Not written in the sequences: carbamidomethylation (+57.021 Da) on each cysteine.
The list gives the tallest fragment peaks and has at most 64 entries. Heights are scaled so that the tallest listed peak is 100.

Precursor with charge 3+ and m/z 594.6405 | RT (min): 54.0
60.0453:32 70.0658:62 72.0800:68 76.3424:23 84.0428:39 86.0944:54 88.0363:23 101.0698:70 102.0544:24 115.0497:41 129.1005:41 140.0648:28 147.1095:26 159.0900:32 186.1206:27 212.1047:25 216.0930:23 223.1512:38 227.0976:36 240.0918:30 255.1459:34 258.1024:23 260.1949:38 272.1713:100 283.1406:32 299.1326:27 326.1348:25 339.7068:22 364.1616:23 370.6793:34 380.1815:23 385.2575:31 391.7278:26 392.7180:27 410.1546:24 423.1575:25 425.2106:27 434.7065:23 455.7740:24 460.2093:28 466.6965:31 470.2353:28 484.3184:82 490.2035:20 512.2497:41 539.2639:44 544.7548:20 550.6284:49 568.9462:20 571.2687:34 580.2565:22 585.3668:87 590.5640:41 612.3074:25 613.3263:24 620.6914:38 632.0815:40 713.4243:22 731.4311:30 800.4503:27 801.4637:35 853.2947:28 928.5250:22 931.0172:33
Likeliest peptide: [Carbamyl]-APNNVSVEQSQTVIPR (confidence 80%)
Peak labels:
60.0453 32 imm S
70.0658 62 imm P
72.0800 68 imm V
76.3424 23 none
84.0428 39 imm E-H2O
86.0944 54 imm L/I
88.0363 23 none
101.0698 70 imm Q
102.0544 24 imm E
115.0497 41 b1
129.1005 41 none
140.0648 28 none
147.1095 26 none
159.0900 32 none
186.1206 27 none
212.1047 25 b2
216.0930 23 none
223.1512 38 none
227.0976 36 none
240.0918 30 none
255.1459 34 y2-NH3
258.1024 23 none
260.1949 38 none
272.1713 100 y2
283.1406 32 none
299.1326 27 none
326.1348 25 none
339.7068 22 none
364.1616 23 none
370.6793 34 none
380.1815 23 none
385.2575 31 y3
391.7278 26 y7-H2O++
392.7180 27 none
410.1546 24 none
423.1575 25 b4-NH3
425.2106 27 int. PNNV
434.7065 23 none
455.7740 24 none
460.2093 28 none
466.6965 31 none
470.2353 28 none
484.3184 82 y4
490.2035 20 none
512.2497 41 none
539.2639 44 b5
544.7548 20 none
550.6284 49 none
568.9462 20 none
571.2687 34 none
580.2565 22 none
585.3668 87 y5
590.5640 41 none
612.3074 25 none
613.3263 24 y11-H2O++
620.6914 38 none
632.0815 40 none
713.4243 22 y6
731.4311 30 none
800.4503 27 y7
801.4637 35 none
853.2947 28 none
928.5250 22 y8
931.0172 33 none

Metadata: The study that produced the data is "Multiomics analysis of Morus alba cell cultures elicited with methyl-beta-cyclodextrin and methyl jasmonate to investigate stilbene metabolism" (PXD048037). The sample under study is from Morus alba. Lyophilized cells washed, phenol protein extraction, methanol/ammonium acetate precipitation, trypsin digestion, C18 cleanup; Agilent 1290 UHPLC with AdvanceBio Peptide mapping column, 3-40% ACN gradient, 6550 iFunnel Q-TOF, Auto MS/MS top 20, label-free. Recorded for this sample: material: suspension culture cells; extract: total protein, phenol extraction, tryptic digest. The protease here was trypsin. Fragment spectra were generated by CID and measured on 6550 iFunnel Q-TOF LC/MS.